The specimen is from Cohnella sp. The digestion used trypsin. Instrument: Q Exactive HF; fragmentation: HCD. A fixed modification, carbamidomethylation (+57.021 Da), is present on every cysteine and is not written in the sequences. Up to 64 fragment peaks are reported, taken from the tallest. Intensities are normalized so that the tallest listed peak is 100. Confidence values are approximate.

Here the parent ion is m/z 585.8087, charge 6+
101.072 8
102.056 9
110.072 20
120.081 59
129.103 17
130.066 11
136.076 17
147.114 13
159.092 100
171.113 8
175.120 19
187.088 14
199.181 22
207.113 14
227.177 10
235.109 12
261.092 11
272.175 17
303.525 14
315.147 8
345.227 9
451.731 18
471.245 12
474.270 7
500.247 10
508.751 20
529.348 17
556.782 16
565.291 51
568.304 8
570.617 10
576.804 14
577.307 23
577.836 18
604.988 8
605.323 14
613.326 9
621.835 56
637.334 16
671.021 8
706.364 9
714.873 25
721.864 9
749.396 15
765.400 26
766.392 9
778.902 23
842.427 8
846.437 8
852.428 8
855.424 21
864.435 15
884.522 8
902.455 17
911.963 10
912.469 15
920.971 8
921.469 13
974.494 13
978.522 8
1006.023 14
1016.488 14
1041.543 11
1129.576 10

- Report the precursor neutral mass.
  3508.809 Da, i.e. (m/z − 1.00728) × 6.

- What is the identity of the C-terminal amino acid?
  Arginine (R)

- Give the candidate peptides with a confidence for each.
  #1 FSTITHSVTPPHHPTSILGAWIINHQYEAVR: 0.99

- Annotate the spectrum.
  101.072 -> imm Q | 102.056 -> imm E | 110.072 -> imm H | 120.081 -> imm F | 136.076 -> imm Y | 159.092 -> imm W | 171.113 -> internal LG | 175.120 -> y1+ | 199.181 -> internal IL-CO | 207.113 -> a2+ | 227.177 -> internal IL | 235.109 -> b2+ | 315.147 -> internal GAW | 345.227 -> y3+ | 451.731 -> y7++ | 474.270 -> y4+ | 508.751 -> y8++ | 556.782 -> y9-NH3++ | 565.291 -> y9++ | 613.326 -> y10-NH3++ | 621.835 -> y10++ | 637.334 -> y5+ | 671.021 -> b19+++ | 706.364 -> y11-NH3++ | 714.873 -> y11++ | 721.864 -> b13++ | 765.400 -> y6+ | 778.902 -> y13++ | 855.424 -> b8-H2O+ | 864.435 -> b16++ | 902.455 -> y7+ | 911.963 -> b17-H2O++ | 912.469 -> b17-H2O++ isotope | 920.971 -> b17++ | 921.469 -> b17++ isotope | 974.494 -> b9+ | 1006.023 -> b19++ | 1016.488 -> y8+ | 1041.543 -> b20++ | 1129.576 -> y9+

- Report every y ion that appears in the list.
  y1, y3, y4, y5, y6, y7, y8, y9, y10, y11 and y13.

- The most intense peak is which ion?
  m/z 159.092 = imm W; the immonium ion of tryptophan.

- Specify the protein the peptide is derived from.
  Outer spore coat protein CotE (KB449_11565, A0ABT6TFI3, Cohnella hashimotonis), residues 25 to 55.